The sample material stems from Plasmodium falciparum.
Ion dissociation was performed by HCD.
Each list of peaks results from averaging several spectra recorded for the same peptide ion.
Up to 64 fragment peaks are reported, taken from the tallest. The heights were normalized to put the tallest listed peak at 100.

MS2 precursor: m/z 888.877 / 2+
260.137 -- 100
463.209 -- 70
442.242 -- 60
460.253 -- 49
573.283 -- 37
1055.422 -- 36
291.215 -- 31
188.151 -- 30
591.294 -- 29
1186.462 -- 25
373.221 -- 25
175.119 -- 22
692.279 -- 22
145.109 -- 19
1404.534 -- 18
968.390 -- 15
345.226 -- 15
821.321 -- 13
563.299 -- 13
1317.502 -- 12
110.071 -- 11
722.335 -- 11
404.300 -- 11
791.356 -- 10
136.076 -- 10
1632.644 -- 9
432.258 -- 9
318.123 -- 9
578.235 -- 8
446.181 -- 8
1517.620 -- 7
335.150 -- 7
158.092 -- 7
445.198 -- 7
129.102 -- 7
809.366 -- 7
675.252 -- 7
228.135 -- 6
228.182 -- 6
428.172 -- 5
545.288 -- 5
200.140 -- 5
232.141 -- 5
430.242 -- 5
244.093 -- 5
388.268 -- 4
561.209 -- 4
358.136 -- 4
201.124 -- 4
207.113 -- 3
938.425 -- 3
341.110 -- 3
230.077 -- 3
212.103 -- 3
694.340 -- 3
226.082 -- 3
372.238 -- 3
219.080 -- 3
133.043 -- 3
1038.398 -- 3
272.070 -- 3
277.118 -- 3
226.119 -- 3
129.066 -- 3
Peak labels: [(175.119, "y1 +R"), (335.150, "y2 +C(cam)"), (463.209, "y3 +Q"), (578.235, "y4 +D"), (692.279, "y5 +N"), (821.321, "y6 +E"), (968.390, "y7 +F"), (1055.422, "y8 +S"), (1186.462, "y9 +M"), (1317.502, "y10 +M"), (1404.534, "y11 +S"), (1517.620, "y12 +I"), (260.137, "b1 +(itraq4)-D"), (373.221, "b2 +I"), (460.253, "b3 +S"), (591.294, "b4 +M"), (722.335, "b5 +M"), (809.366, "b6 +S"), (158.092, "y1-NH3"), (318.123, "y2-NH3"), (445.198, "y3-H2O"), (446.181, "y3-NH3"), (561.209, "y4-NH3"), (675.252, "y5-NH3"), (1038.398, "y8-NH3"), (442.242, "b3-H2O"), (573.283, "b4-H2O"), (791.356, "b6-H2O"), (938.425, "b7-H2O"), (232.141, "a1"), (345.226, "a2"), (432.258, "a3"), (563.299, "a4"), (694.340, "a5"), (201.124, "internal-IS"), (219.080, "internal-SM"), (226.082, "internal-EN-H2O"), (230.077, "internal-ND"), (244.093, "internal-EN"), (277.118, "internal-FE"), (358.136, "internal-NDQ"), (133.043, "immonium C(cam)"), (145.109, "whole tag")]
Candidates, best first:
- (itraq4)-DISMMSFENDQC(cam)R (99%)
Mods: an iTRAQ 4-plex tag on the N-terminus and carbamidomethylation on C12
Calculated mass: 1775.7399 Da
Matched intensity: 81%
Cleavages seen: 12 of 12
Residues whose order the peaks leave open: none